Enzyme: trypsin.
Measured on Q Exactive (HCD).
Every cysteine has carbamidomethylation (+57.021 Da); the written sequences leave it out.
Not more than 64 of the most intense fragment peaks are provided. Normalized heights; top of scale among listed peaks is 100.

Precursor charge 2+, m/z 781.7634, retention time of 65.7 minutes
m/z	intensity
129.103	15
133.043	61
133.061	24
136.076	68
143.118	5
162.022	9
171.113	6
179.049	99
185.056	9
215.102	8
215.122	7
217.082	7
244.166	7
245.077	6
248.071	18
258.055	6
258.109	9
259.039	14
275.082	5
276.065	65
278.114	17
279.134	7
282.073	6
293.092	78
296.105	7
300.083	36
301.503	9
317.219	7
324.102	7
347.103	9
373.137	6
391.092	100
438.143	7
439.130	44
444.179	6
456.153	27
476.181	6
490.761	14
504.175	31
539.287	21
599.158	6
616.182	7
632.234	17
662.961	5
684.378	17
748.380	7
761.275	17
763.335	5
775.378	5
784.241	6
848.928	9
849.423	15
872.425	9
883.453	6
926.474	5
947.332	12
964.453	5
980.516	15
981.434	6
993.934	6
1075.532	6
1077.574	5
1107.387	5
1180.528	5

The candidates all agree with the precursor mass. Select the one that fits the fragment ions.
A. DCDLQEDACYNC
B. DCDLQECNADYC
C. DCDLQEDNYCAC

It's A: DCDLQEDACYNC.

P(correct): 0.99
Explained peaks: 133.043 = C(cam) immonium | 136.076 = Y immonium | 179.049 = y1 | 217.082 = int(ED-28) | 245.077 = int(ED) | 248.071 = a2 | 258.055 = b2-18 | 258.109 = int(QE) | 275.082 = y2-18 | 276.065 = b2 | 278.114 = int(YN) | 293.092 = y2 | 296.105 = int(CY-28) | 324.102 = int(CY) | 347.103 = int(DAC) | 373.137 = int(QED) | 391.092 = b3 | 438.143 = y3-18 | 439.130 = y3-17 | 456.153 = y3 | 476.181 = a4 | 504.175 = b4 | 599.158 = y4-17 | 616.182 = y4 | 632.234 = b5 | 761.275 = b6 | 784.241 = y6-18 | 947.332 = b8